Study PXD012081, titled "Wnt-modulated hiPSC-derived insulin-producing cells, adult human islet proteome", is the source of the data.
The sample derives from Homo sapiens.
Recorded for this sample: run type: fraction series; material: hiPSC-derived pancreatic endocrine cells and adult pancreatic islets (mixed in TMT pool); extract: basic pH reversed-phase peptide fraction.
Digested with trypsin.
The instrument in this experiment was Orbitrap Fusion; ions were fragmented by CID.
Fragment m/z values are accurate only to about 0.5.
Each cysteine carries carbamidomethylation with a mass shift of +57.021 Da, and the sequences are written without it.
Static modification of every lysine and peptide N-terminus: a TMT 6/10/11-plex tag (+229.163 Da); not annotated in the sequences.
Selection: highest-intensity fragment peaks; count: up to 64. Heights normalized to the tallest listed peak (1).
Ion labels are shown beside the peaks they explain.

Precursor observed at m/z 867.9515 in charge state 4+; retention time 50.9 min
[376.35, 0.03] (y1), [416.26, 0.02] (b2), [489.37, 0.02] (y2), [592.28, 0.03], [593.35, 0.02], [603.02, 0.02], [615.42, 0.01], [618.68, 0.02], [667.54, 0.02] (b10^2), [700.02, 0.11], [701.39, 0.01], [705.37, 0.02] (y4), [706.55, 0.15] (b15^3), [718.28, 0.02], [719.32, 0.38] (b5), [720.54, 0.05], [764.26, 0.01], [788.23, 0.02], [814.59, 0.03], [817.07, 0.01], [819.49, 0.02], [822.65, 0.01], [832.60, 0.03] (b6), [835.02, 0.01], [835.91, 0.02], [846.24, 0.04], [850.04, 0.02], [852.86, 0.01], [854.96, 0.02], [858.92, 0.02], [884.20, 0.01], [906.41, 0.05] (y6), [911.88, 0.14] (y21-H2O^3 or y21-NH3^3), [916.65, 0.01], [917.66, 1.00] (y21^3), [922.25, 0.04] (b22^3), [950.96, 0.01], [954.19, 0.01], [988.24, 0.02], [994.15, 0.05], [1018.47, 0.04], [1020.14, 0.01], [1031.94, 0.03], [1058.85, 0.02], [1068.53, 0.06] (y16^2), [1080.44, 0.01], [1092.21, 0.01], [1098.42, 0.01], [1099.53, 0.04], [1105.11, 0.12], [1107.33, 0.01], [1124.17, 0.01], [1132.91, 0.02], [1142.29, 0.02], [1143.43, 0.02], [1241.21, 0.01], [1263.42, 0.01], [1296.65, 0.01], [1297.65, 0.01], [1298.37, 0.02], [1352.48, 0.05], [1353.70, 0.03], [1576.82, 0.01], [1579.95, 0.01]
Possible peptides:
1) ADSTDIRSEEPLKTDSSASNSNSELK (0.99)
Modifications: only the fixed ones
Chemical formula: C135[13C]12H245N36[15N]3O56
Error: -1.9 ppm
Bonds covered: 9 of 25
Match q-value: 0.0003
Protein match: Lysine-specific demethylase 3B (KDM3B, Q7LBC6)
Protein positions: 1181-1206
Stretches of unproven order: A1-D2, S3-D5, R7-E10, P11-D15, S16-N20, S21-N22, S23-E24